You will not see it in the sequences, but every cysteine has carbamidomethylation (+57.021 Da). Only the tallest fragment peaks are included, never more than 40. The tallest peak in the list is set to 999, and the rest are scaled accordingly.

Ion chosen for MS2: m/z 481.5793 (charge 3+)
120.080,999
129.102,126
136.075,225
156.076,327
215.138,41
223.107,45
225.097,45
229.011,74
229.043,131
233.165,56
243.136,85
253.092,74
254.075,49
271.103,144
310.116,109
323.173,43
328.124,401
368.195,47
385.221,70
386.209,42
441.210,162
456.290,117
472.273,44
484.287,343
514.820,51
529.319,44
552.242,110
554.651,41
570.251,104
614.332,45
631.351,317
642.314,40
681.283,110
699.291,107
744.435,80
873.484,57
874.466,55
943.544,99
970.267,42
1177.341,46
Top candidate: KAGQVFLEELGN[+0.9840]H [confident]
PTMs: deamidation on N12
Theoretical neutral mass: 1441.7201 Da
Mass error: -2.8 ppm
Cleavages seen: 9 of 12
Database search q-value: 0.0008
Organism: Homo sapiens
Measured neutral mass: 1441.716 Da
Ions assigned:
* 120.080 = b(3)-H2O^2
* 156.076 = y(1)
* 253.092 = y(2)-H2O
* 254.075 = y(2)-NH3
* 271.103 = y(2)
* 310.116 = y(3)-H2O
* 328.124 = y(3)
* 368.195 = b(4)-NH3
* 385.221 = b(4)
* 441.210 = y(4)
* 456.290 = a(5)
* 484.287 = b(5)
* 552.242 = y(5)-H2O
* 570.251 = y(5)
* 614.332 = b(6)-NH3
* 631.351 = b(6)
* 681.283 = y(6)-H2O
* 699.291 = y(6)
* 744.435 = b(7)
* 873.484 = b(8)

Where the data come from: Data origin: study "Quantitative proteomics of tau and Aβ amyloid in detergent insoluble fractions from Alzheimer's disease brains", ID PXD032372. Sample: Homo sapiens. Recorded for this sample: material: frontal cortex; clinical group: Alzheimer's disease. For digestion, Lys-N was used. Instrument used: Orbitrap Eclipse. Fragmentation used: HCD.